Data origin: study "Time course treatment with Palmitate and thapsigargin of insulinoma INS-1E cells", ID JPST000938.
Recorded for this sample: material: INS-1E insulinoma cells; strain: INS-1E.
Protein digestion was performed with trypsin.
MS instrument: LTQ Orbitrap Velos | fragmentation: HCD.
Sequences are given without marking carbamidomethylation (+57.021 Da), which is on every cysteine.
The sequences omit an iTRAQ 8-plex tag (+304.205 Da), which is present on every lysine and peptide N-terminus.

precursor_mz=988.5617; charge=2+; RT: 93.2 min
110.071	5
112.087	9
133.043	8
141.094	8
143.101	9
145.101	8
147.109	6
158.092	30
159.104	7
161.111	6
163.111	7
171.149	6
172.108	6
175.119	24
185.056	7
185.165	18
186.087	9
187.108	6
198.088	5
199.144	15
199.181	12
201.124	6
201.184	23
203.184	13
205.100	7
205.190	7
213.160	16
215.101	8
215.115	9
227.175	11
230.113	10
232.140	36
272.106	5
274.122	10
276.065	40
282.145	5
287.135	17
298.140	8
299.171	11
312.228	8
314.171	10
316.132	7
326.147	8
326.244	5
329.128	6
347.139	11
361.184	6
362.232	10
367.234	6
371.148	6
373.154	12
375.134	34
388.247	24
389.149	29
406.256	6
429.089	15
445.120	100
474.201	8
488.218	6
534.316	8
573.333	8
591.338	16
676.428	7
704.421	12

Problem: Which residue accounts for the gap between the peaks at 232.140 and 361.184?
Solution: The gap is 129.044, which matches glutamate (E), residue mass 129.043.

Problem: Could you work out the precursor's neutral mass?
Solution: 1975.109 Da = 2 × (m/z − 1.00728).

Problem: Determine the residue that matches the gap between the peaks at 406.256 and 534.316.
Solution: Subtraction gives 128.060, which matches the residue mass of glutamine (Q) (128.059).

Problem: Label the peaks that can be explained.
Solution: immonium R-NH3 = 112.087; immonium C(cam) = 133.043; y1-NH3 = 158.092; y1 = 175.119; y2-NH3 = 215.115; y2 = 232.140; y3 = 361.184; b1 = 406.256; b2 = 534.316; y5 = 573.333; b3 = 591.338; a4 = 676.428; b4 = 704.421

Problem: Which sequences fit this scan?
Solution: TQGLLCDVVILVEGR (0.99)

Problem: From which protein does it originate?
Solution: Zinc finger and BTB domain-containing protein 7A (Zbtb7a, Q9QZ48, Rattus norvegicus), residues 29 to 43.

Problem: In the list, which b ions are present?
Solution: b1, b2, b3 and b4.

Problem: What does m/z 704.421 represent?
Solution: The ion observed at m/z 704.421 is b4. It represents the first 4 residues (TQGL), charge 1+.